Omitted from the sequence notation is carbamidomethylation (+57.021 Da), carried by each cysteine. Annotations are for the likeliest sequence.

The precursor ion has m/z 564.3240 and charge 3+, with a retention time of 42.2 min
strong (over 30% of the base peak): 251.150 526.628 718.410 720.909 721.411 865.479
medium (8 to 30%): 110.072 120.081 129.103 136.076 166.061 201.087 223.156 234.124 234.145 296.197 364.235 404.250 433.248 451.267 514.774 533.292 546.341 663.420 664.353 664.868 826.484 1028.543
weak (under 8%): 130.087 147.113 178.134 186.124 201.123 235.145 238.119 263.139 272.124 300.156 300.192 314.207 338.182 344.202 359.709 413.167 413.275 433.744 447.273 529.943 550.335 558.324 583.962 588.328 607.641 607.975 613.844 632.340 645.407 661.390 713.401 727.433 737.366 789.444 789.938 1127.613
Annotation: 147.113 (y1), 234.145 (y2), 404.250 (y4), 533.292 (y5), 661.390 (y6), 718.410 (y7), 359.709 (y7++), 865.479 (y8), 433.248 (y8++), 1028.543 (y9), 514.774 (y9++), 1127.613 (y10), 613.844 (y11++), 720.909 (y13++), 789.444 (y14++), 526.628 (y14+++), 251.150 (b2), 364.235 (b3), 663.420 (b6), 826.484 (b7), 129.103 (y1-H2O), 130.087 (y1-NH3), 447.273 (b4-H2O), 546.341 (b5-H2O), 645.407 (b6-H2O), 664.353 (b12-NH3++), 223.156 (a2), 558.324 (prec-H2O+++), 186.124 (int GK), 201.123 (int TV), 235.145 (int VY-CO), 263.139 (int VY), 296.197 (int LTV-H2O), 300.156 (int EGL), 300.192 (int TVV), 314.207 (int LTV), 413.275 (int LTVV), 451.267 (int HLTV), 110.072 (immonium H), 120.081 (immonium F), 136.076 (immonium Y), 721.411 (y13++ iso1)
Proposed sequence: IHLTVVYFGKEGLSK
Chance of being right: 99%
Mods: none; Chemical formula: C80H127N19O21; Protein: Chondroitin sulfate N-acetylgalactosaminyltransferase 2 (CSGALNACT2, Q8N6G5); Protein positions: 303-317; Taxon: Homo sapiens; Observed mass: 1689.950 Da; Residues the ladder does not order: G12-L13

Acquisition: The sample under study is from Homo sapiens. Enzymatic digestion was performed using trypsin. The experiment used HCD for fragmentation.